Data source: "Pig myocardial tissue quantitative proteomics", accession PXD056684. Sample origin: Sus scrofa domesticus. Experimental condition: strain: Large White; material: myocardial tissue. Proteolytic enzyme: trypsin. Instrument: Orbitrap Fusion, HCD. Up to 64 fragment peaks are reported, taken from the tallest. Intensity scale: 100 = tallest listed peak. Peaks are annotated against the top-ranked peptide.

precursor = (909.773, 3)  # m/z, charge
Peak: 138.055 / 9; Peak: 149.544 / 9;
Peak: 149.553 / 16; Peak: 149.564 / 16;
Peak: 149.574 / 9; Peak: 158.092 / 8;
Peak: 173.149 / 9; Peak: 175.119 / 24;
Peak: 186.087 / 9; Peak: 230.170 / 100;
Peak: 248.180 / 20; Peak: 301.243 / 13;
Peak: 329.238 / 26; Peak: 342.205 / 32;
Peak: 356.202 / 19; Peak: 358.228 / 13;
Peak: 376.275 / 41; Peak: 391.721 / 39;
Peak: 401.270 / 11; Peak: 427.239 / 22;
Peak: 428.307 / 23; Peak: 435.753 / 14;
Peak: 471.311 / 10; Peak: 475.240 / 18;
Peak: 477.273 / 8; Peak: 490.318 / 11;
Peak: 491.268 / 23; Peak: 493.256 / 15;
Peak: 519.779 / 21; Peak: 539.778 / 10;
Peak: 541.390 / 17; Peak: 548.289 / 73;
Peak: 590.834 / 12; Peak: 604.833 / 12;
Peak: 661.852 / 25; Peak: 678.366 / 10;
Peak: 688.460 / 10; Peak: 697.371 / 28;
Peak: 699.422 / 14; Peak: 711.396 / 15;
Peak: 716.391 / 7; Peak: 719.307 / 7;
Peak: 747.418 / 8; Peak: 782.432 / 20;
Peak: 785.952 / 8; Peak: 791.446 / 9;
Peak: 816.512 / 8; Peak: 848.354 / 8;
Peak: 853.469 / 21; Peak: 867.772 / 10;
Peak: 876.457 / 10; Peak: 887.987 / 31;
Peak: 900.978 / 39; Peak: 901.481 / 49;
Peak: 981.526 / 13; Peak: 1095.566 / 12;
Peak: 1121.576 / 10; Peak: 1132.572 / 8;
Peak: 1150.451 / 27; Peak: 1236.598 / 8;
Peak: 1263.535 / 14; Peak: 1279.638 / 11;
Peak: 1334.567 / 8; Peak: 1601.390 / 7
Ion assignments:
y1-NH3: 158.09
y1: 175.12
whole tag: 230.17
b4++: 356.20
b5++: 391.72
b6++: 427.24
y3: 475.24
b7++: 491.27
b8++: 519.78
b9-NH3++: 539.78
b9++: 548.29
b10++: 604.83
b11++: 661.85
b12++: 697.37
b4: 711.40
y5: 719.31
b5: 782.43
y6: 848.35
b6: 853.47
b7: 981.53
b9: 1095.57
y9: 1150.45
y10: 1263.54
y11: 1334.57
Suggested sequence: (tmt)-SH(cam)TVAAQGGINAALGNMEEDNWR
Probability: 0.70
Precursor neutral mass: 2726.297 Da